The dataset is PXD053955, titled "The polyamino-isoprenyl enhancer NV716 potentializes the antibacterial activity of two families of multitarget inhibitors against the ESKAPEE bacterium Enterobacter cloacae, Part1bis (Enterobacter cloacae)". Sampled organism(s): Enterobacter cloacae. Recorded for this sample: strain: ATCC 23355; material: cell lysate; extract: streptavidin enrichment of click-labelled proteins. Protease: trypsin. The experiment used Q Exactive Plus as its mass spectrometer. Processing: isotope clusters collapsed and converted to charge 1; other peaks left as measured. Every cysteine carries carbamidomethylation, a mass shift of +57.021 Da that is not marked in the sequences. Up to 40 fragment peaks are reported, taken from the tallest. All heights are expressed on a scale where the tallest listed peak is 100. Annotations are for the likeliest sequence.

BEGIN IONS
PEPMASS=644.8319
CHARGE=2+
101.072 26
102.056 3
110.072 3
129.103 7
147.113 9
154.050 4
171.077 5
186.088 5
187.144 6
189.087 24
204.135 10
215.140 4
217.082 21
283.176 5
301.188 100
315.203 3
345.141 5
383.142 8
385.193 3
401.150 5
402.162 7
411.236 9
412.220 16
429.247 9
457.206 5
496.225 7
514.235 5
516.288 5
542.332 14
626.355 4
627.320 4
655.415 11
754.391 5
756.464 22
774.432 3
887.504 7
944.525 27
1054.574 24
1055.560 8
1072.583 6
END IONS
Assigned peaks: {"y1 +K": 147.113, "y2 +G": 204.135, "y3 +P": 301.188, "y4 +Q": 429.247, "y5 +L": 542.332, "y6 +L": 655.415, "y7 +T": 756.464, "y8 +M": 887.504, "y9 +G": 944.525, "y10 +Q": 1072.583, "b2 +SE": 217.082, "b3 +Q": 345.141, "b4 +G": 402.162, "y1-H2O": 129.103, "y3-H2O": 283.176, "y4-H2O": 411.236, "y4-NH3": 412.220, "y10-H2O": 1054.574, "y10-NH3": 1055.560, "a2": 189.087, "int. QG": 186.088, "int. TL-CO": 187.144, "int. TL": 215.140, "immonium Q": 101.072, "immonium E": 102.056}
Assignment: SEQGMTLLQPGK (prob. 50%) or SEQGMTLIQPGK (prob. 50%)
Neutral mass: 1287.649 Da